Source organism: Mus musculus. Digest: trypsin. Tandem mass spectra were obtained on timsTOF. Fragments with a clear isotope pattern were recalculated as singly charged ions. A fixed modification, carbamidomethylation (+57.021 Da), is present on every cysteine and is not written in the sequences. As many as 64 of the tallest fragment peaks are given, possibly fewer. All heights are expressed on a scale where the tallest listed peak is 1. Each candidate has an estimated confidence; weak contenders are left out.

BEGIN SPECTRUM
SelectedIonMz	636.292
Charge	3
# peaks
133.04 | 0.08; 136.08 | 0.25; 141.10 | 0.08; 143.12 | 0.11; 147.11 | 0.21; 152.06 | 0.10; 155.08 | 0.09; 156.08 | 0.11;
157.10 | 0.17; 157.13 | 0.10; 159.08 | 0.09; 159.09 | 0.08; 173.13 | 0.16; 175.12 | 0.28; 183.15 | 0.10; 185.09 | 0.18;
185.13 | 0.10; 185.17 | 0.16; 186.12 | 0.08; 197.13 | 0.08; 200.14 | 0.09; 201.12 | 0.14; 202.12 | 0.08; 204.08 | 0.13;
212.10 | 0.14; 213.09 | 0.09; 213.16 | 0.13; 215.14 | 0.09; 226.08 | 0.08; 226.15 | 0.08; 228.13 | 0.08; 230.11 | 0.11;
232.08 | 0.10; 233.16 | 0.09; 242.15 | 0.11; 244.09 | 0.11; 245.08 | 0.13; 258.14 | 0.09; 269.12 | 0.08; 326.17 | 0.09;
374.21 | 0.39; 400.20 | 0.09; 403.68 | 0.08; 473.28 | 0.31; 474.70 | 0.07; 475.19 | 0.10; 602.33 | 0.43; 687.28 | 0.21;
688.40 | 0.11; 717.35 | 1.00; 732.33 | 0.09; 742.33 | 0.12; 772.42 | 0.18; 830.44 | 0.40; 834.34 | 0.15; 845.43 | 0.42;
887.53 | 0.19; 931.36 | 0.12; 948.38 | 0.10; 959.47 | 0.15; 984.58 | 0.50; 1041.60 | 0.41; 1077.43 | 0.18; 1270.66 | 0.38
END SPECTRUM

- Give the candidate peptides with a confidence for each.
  {"CAKPDDFNELDEVAQR": "secure, 99%"}

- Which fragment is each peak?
  * 717.35 = y6
* 602.33 = y5
* 830.44 = y7
* 374.21 = y3
* 473.28 = y4
* 175.12 = y1
* 687.28 = b6
* 1077.43 = b9
* 834.34 = b7
* 959.47 = y8
* 204.08 = a2
* 931.36 = b8-NH3
* 948.38 = b8
* 232.08 = b2
* 133.04 = a1
* 474.70 = b8++

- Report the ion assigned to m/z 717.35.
  At m/z 717.35: y6, corresponding to the last 6 residues (DEVAQR), charge 1+.

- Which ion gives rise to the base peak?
  The signal at m/z 717.35 corresponds to y6, namely the last 6 residues (DEVAQR), charge 1+.

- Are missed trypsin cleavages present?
  No.